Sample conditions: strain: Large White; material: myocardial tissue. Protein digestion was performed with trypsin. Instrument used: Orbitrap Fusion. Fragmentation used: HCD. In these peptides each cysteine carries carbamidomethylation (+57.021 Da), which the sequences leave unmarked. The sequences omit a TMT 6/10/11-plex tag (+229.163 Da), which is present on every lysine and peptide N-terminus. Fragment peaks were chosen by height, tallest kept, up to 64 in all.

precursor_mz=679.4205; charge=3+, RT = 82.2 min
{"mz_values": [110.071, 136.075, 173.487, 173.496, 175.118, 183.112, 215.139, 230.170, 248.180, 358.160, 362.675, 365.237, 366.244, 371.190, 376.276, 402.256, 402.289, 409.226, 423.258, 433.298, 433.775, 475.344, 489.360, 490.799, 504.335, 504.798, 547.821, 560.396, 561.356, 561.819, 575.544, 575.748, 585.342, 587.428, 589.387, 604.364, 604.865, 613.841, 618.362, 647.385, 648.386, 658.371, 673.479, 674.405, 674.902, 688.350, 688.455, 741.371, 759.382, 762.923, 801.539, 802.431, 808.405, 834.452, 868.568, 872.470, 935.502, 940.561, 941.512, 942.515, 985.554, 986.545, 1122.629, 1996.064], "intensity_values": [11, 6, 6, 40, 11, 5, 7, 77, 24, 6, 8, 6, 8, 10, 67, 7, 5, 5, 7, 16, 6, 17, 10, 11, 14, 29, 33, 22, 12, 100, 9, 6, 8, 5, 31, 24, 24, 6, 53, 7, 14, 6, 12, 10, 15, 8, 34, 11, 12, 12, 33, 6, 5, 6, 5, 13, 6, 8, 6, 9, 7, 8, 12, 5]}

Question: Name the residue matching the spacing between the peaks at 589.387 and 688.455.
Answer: The gap amounts to 99.068; the matching residue is valine (V) at residue mass 99.068.

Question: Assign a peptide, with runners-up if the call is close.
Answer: KGSYNNIIVNVK (prob. 0.99)

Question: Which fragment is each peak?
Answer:
- immonium Y, 136.075
- intact tag, 230.170
- b3^2+, 366.244
- y1, 376.276
- y2, 475.344
- b5^2+, 504.798
- b6^2+, 561.819
- b1, 587.428
- y3, 589.387
- b7^2+, 618.362
- b8^2+, 674.902
- y4, 688.455
- y5, 801.539
- b6, 1122.629

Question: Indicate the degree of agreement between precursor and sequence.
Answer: Calculated m/z: 679.4206; error: -0.1 ppm.

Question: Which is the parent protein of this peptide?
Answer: Laminin subunit alpha-2 (A0A8D1AS40), residues 2273 to 2284; number of other genes with the same peptide: 17.

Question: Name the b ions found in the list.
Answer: b1, b3, b5, b6, b7 and b8.